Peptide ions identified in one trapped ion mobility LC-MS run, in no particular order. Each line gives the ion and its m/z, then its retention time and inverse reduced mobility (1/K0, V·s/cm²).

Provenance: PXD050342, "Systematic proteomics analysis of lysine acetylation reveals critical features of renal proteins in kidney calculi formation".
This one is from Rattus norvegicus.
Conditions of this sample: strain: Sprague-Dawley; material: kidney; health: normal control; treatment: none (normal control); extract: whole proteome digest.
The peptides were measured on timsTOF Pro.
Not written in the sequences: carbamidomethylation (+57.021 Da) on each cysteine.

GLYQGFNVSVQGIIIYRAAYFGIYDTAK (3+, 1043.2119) RT 81.3 min; 1/K0 = 1.114
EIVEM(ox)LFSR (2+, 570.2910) RT 56.2 min; 1/K0 = 0.904
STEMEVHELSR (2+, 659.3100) RT 17.9 min; 1/K0 = 0.995
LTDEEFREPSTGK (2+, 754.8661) RT 19.1 min; 1/K0 = 1.026
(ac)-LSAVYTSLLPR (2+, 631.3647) RT 44.5 min; 1/K0 = 0.989
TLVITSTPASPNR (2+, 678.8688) RT 32.7 min; 1/K0 = 0.983
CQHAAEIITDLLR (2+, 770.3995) RT 65.5 min; 1/K0 = 1.061
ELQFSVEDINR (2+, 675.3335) RT 53.5 min; 1/K0 = 0.981
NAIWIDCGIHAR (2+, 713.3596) RT 42.2 min; 1/K0 = 1.034
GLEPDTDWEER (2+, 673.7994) RT 35.9 min; 1/K0 = 0.992
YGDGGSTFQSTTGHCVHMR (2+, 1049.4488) RT 17.9 min; 1/K0 = 1.291
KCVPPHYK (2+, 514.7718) RT 7.4 min; 1/K0 = 0.852
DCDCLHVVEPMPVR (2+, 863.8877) RT 46.1 min; 1/K0 = 1.099
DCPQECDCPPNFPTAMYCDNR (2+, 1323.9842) RT 52.4 min; 1/K0 = 1.305
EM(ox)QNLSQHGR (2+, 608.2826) RT 7.4 min; 1/K0 = 0.901
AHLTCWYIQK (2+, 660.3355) RT 34.1 min; 1/K0 = 0.985
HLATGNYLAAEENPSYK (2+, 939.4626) RT 31.0 min; 1/K0 = 1.141
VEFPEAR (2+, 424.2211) RT 23.8 min; 1/K0 = 0.805
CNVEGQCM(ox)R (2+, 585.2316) RT 6.6 min; 1/K0 = 0.891
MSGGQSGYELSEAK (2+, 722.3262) RT 19.3 min; 1/K0 = 0.995
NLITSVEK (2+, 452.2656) RT 28.2 min; 1/K0 = 0.812
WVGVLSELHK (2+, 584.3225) RT 49.2 min; 1/K0 = 0.932
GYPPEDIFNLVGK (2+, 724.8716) RT 77.5 min; 1/K0 = 1.026
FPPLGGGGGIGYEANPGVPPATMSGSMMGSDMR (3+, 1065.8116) RT 78.0 min; 1/K0 = 1.122
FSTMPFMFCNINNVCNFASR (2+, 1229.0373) RT 80.2 min; 1/K0 = 1.333
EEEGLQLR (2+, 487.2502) RT 21.6 min; 1/K0 = 0.847
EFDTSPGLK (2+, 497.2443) RT 23.7 min; 1/K0 = 0.841
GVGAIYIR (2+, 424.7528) RT 33.7 min; 1/K0 = 0.816
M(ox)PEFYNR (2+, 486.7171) RT 17.8 min; 1/K0 = 0.833
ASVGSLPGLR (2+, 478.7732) RT 37.6 min; 1/K0 = 0.840
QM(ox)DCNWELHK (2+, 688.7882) RT 17.4 min; 1/K0 = 0.974
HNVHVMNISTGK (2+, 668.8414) RT 12.8 min; 1/K0 = 0.993
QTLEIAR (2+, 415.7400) RT 19.5 min; 1/K0 = 0.830
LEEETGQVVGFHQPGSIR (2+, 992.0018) RT 37.6 min; 1/K0 = 1.193
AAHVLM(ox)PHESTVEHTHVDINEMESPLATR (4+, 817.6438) RT 39.3 min; 1/K0 = 0.985
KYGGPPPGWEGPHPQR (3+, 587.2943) RT 19.7 min; 1/K0 = 0.884
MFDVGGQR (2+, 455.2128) RT 24.4 min; 1/K0 = 0.807
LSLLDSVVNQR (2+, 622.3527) RT 55.9 min; 1/K0 = 0.963
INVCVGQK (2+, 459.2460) RT 17.2 min; 1/K0 = 0.792
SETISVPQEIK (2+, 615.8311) RT 36.9 min; 1/K0 = 0.940
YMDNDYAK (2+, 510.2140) RT 11.9 min; 1/K0 = 0.899
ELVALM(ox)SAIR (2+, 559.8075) RT 48.9 min; 1/K0 = 0.888
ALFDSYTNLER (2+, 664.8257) RT 53.9 min; 1/K0 = 0.998
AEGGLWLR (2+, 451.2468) RT 41.9 min; 1/K0 = 0.828
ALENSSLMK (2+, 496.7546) RT 19.7 min; 1/K0 = 0.851
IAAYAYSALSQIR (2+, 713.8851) RT 58.4 min; 1/K0 = 1.036
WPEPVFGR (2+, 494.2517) RT 53.3 min; 1/K0 = 0.820
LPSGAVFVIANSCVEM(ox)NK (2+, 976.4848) RT 64.6 min; 1/K0 = 1.179
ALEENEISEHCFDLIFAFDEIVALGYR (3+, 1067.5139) RT 87.6 min; 1/K0 = 1.067
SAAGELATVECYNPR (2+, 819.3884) RT 41.7 min; 1/K0 = 1.067
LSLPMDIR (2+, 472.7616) RT 57.6 min; 1/K0 = 0.835
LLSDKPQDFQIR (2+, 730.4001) RT 37.8 min; 1/K0 = 1.045
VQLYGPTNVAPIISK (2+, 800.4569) RT 60.9 min; 1/K0 = 1.112
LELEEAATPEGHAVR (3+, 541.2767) RT 29.1 min; 1/K0 = 0.864
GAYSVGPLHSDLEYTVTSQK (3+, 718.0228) RT 49.8 min; 1/K0 = 0.998
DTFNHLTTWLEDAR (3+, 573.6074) RT 70.8 min; 1/K0 = 0.821
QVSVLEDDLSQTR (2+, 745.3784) RT 42.1 min; 1/K0 = 1.031
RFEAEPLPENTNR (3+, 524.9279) RT 22.5 min; 1/K0 = 0.789
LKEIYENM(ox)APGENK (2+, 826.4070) RT 16.3 min; 1/K0 = 1.070
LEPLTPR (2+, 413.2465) RT 23.2 min; 1/K0 = 0.787
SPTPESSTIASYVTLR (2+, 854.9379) RT 59.0 min; 1/K0 = 1.087
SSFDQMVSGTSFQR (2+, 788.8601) RT 48.3 min; 1/K0 = 1.043